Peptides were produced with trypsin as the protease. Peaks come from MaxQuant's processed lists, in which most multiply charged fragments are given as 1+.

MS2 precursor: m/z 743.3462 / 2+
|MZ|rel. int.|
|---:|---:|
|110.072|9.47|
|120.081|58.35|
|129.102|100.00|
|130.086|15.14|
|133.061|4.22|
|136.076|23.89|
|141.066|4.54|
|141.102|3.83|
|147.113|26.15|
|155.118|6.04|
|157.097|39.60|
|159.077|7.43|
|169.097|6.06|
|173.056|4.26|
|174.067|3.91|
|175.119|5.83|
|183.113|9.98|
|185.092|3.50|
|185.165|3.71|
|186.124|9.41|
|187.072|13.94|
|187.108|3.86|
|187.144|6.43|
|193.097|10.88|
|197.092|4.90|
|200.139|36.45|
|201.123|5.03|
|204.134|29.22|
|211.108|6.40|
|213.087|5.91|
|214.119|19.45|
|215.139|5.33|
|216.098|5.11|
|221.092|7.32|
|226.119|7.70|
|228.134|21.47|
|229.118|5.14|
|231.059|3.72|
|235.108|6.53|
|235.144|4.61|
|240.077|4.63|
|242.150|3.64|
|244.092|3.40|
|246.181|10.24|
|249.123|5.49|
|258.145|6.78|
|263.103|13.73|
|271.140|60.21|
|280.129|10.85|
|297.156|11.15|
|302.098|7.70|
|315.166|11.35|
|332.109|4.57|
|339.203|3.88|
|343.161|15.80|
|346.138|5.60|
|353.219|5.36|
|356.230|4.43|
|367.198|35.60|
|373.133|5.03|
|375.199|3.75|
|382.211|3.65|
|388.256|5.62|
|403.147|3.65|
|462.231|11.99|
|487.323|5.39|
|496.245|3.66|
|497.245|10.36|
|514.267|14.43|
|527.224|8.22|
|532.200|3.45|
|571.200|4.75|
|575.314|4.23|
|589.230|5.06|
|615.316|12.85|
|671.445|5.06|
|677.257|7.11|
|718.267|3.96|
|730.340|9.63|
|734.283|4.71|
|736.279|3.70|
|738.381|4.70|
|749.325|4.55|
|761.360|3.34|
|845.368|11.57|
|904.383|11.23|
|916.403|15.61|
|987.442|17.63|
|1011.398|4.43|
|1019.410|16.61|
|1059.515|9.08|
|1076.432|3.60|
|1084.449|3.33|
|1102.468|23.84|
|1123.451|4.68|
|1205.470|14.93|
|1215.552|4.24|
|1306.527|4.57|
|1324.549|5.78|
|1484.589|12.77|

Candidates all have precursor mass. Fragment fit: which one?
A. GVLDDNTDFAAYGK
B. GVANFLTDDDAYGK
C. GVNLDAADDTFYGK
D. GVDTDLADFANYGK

C.

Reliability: 99%
Fragment ions: [(120.081, "immonium F"), (129.102, "a2"), (130.086, "y1-NH3"), (136.076, "immonium Y"), (147.113, "y1"), (157.097, "b2"), (159.077, "internal-DA-CO"), (186.124, "y2-H2O"), (187.072, "internal-DA"), (187.108, "y2-NH3"), (193.097, "internal-YG-CO"), (200.139, "internal-NL-CO"), (201.123, "internal-LD-CO"), (204.134, "y2"), (214.119, "internal-VN"), (221.092, "internal-YG"), (228.134, "internal-NL"), (229.118, "internal-LD"), (231.059, "internal-DD"), (249.123, "internal-TF"), (271.140, "b3"), (302.098, "internal-ADD"), (332.109, "internal-DDT"), (343.161, "internal-NLD"), (367.198, "y3"), (373.133, "internal-DAAD"), (403.147, "internal-ADDT"), (497.245, "y4-NH3"), (514.267, "y4"), (615.316, "y5"), (730.340, "y6"), (845.368, "y7"), (916.403, "y8"), (987.442, "y9"), (1084.449, "y10-H2O"), (1102.468, "y10"), (1215.552, "y11")]